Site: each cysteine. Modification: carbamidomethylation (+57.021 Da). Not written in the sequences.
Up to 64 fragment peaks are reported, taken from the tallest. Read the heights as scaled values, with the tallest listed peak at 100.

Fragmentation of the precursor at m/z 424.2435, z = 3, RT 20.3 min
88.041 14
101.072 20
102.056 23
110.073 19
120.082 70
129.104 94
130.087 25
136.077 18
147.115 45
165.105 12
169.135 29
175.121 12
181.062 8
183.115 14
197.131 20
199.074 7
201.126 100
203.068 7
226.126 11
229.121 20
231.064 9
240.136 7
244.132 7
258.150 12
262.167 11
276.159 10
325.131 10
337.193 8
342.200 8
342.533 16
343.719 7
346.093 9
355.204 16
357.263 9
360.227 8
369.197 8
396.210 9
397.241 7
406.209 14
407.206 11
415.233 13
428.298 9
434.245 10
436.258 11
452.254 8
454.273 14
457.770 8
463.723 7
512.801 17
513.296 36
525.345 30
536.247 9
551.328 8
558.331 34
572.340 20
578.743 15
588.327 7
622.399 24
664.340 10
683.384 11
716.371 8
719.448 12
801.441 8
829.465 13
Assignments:
mz,ion
147.115,y1 +K
558.331,y6
343.719,y7 2+ +K
801.441,y8 +D
457.770,y9 2+ +L
229.121,b2 +DL
129.104,y1-H2O
130.087,y1-NH3
512.801,y10-H2O 2+
513.296,y10-NH3 2+
452.254,b4-H2O
88.041,a1
201.126,a2
244.132,int(SGV)
454.273,int(LDKP)
101.072,imm. Q
Proposed sequence: DLQLDKPASGVK
Certainty: confident
Lower-ranked matches: none found
Molecular formula: C55H95N15O19 | Monoisotopic mass: 1269.6929 Da | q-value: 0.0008 | Source protein: General transcription factor II-I (GTF2I, P78347) | Protein positions: 445-456 | Species: Homo sapiens | Measured neutral mass: 1269.709 Da | Peptide ends: one end was not made by the enzyme

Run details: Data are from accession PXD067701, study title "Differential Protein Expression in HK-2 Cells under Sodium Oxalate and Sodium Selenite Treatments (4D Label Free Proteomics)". Organism of origin: Homo sapiens. Protein cleavage by trypsin. Note that the data were acquired on Q Exactive with HCD fragmentation.